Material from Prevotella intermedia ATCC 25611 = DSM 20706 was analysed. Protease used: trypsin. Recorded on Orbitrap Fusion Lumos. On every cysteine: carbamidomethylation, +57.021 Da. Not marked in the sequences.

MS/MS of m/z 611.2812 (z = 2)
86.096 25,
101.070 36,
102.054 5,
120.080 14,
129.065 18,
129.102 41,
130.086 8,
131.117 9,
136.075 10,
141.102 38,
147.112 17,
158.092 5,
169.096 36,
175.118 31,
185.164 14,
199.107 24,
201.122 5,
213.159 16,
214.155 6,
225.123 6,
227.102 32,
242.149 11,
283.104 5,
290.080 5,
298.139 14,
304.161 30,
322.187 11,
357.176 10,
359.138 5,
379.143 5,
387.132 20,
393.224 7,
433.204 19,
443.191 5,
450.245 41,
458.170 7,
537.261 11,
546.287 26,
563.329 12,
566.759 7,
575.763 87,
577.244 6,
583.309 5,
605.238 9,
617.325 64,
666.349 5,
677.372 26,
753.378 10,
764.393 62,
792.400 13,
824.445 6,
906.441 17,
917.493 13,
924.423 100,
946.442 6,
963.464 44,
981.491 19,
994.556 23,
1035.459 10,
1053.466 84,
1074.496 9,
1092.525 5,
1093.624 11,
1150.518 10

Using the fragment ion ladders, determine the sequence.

The uncharged mass of the precursor at m/z 611.2812 (2+) is 1220.548 Da.

y series, C-terminal end first, starting from the mass of water plus a proton (19.018):
y1 175.118: +156.100 = R
y2 304.161: +129.043 = E
y3 433.204: +129.043 = E
y4 546.287: +113.083 = L/I
y5 617.325: +71.038 = A
y6 764.393: +147.068 = F
y7 924.423: +160.030 = C(+57.02)
y8 1053.466: +129.043 = E
y9 1150.518: +97.052 = P
From the final y ion to the whole peptide (MH+): 71.04 = A

From a start of one proton (1.007), the b ions read from the N-terminal end:
b2 169.096: +168.089 = a gap, perhaps A + P
b3 298.139: +129.043 = E
b4 458.170: +160.031 = C(+57.02)
b5 605.238: +147.068 = F

Matched to APECFAIEER, 1220.550 Da calc. Telling L from I takes more than these masses.

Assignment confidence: firm
Ions assigned: 175.118 -> y1, 304.161 -> y2, 433.204 -> y3, 546.287 -> y4, 617.325 -> y5, 764.393 -> y6, 924.423 -> y7, 1053.466 -> y8, 1150.518 -> y9, 575.763 -> y9 2+, 169.096 -> b2, 298.139 -> b3, 458.170 -> b4, 605.238 -> b5, 158.092 -> y1-NH3, 1035.459 -> y8-H2O, 566.759 -> y9-H2O 2+, 141.102 -> a2, 577.244 -> a5, 199.107 -> PE-CO internal, 227.102 -> PE internal, 290.080 -> EC internal, 379.143 -> CFA internal, 387.132 -> PEC internal, 86.096 -> immonium L/I, 102.054 -> immonium E, 120.080 -> immonium F
Another precursor seems to contribute: LQDLSGLM[+15.9949]TTK (2+, m/z 611.82): 147.112 -> y1, 242.149 -> b2, 357.176 -> b3, 666.349 -> y6, 753.378 -> y7, 981.491 -> y9